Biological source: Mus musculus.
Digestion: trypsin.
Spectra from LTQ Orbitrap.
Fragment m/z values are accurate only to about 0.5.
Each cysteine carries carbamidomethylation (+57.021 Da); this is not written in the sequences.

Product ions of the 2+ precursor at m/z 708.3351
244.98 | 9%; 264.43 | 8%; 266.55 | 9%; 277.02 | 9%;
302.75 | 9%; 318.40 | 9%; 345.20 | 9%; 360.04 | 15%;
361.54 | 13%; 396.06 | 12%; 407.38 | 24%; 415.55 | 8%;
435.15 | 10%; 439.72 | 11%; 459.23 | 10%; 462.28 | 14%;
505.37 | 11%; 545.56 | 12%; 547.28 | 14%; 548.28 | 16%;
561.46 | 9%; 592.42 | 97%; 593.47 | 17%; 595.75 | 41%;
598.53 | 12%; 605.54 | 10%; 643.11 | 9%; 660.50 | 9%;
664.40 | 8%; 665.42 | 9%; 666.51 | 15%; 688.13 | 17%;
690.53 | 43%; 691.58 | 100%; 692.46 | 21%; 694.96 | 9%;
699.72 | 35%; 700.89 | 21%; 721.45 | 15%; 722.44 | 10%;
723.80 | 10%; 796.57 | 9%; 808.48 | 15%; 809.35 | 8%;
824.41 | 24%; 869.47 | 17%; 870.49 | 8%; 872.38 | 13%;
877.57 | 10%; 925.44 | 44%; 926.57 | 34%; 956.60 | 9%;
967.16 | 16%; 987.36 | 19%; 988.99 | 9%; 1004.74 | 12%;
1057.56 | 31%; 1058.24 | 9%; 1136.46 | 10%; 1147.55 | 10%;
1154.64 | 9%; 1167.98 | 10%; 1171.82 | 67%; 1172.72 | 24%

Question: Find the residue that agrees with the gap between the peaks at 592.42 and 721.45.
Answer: Difference 129.03, in line with glutamate (E) (residue mass 129.04).

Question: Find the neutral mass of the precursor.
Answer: A neutral mass of 1414.656 Da follows from (m/z − 1.00728) × 2.

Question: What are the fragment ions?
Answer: 592.42 y5 | 721.45 y6 | 925.44 y8 | 1171.82 y10 | 643.11 y11 2+ | 548.28 b5 | 824.41 b7 | 699.72 p-H2O 2+ | 593.47 y5 isotope | 1172.72 y10 isotope

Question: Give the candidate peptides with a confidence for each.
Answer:
- MIDMGFEPDVQK(+6.02) [secure, 99%]

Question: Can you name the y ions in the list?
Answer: y5, y6, y8, y10 and y11.

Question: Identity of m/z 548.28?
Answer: m/z 548.28 corresponds to b5, i.e. the first 5 residues (MIDMG), charge 1+.

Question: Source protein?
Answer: Probable ATP-dependent RNA helicase DDX23 (Ddx23, D3Z0M9), residues 553 to 564.

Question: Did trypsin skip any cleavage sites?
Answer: None were missed.